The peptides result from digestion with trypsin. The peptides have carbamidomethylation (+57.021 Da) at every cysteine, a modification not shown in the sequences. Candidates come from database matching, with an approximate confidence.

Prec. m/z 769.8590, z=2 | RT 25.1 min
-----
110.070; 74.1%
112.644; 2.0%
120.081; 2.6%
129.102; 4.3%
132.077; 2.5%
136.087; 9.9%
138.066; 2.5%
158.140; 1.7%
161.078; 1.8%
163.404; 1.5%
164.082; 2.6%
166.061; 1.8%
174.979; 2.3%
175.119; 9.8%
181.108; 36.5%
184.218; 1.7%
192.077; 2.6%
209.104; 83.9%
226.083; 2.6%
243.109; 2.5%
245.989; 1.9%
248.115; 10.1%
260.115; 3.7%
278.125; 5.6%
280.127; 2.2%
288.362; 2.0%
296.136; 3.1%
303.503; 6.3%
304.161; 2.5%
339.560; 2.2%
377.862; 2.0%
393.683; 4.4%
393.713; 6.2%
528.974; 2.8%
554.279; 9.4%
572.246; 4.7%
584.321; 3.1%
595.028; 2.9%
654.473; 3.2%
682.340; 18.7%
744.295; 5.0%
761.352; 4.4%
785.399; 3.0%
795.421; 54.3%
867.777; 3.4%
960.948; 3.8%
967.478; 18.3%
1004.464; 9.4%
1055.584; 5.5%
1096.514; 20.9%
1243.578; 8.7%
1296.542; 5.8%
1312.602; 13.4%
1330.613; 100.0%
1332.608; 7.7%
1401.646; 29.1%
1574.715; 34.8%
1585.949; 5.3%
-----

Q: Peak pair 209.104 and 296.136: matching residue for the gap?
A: A gap of 87.032 fits serine (S), residue mass 87.032.

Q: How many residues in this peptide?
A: 14 amino acid residues.

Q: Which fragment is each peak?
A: y1+ 175.119 | y4+ 554.279 | y6+ 682.340 | y7+ 795.421 | y9+ 967.478 | y10+ 1096.514 | y11+ 1243.578 | y12+ 1330.613 | y13+ 1401.646 | b2+ 209.104 | b3+ 296.136 | b5+ 572.246 | b7+ 744.295 | y12-H2O+ 1312.602 | b3-H2O+ 278.125 | a2+ 181.108 | p-NH3++ 761.352 | int QN 243.109 | immonium H 110.070 | immonium F 120.081

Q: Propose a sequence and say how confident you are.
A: {"HASFEGDLGAHQNR": "firm"}

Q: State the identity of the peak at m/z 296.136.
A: For m/z 296.136, the assignment is b3+: the first 3 residues (HAS), charge 1+.